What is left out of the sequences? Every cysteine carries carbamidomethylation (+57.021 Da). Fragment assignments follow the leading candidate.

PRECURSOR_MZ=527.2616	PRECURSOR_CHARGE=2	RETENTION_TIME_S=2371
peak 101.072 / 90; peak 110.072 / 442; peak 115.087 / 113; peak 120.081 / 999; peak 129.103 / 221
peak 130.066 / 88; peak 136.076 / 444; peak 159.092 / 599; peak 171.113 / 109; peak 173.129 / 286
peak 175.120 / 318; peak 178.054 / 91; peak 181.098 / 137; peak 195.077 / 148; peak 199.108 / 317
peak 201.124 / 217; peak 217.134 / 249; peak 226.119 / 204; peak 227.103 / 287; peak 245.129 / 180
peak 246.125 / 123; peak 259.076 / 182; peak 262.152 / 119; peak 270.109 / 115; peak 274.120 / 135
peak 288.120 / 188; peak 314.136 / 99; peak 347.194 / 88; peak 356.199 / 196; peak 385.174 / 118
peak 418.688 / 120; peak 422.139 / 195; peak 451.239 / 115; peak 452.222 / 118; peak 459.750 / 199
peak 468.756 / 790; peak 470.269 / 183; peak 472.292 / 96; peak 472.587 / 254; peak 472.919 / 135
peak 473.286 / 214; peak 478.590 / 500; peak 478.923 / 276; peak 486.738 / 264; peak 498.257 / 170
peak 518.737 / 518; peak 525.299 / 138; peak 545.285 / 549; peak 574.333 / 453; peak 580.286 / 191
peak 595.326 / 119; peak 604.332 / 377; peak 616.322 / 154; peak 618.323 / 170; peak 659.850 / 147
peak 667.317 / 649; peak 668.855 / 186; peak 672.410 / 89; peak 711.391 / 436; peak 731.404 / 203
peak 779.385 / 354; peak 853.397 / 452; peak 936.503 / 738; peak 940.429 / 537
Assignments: 175.120 (y1 +R), 452.222 (y3 +YN), 580.286 (y4 +Q), 667.317 (y5 +S), 853.397 (y6 +W), 940.429 (y7 +S), 201.124 (b2 +IS), 418.688 (y6-NH3++), 173.129 (a2), 101.072 (imm. Q), 136.076 (imm. Y), 159.092 (imm. W)
Peptide call: ISWSQYNR
P(correct): 99%
Next best: -
Calculated monoisotopic mass: 1052.5039 Da
Intensity explained: 24%
Backbone bonds with an ion: 6 of 7
Source protein: Alpha-mannosidase (KB449_02775, A0ABT6TBB3)
Position in protein: 385-392
Observed mass: 1052.509 Da
Order taken from the database: Y6-N7

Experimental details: Taxonomy: Cohnella sp. A xanthan-degrading Cohnella sp. isolate from spoiled food thickener was grown on LB, glucose mineral medium or xanthan mineral medium. Culture supernatant secretomes (three biological replicates per medium) were compared by label-free proteomics to find xanthan-induced enzymes, leading to the xanthanase CspXan9 and its novel CBM66 xanthan-binding module. Sample details: strain: 56 VKM B-36720; genome: JAZDQE000000000; material: culture supernatant (secretome); extract: in-gel tryptic digest. The enzyme used for digestion was trypsin. Run on Q Exactive HF, fragmented with HCD.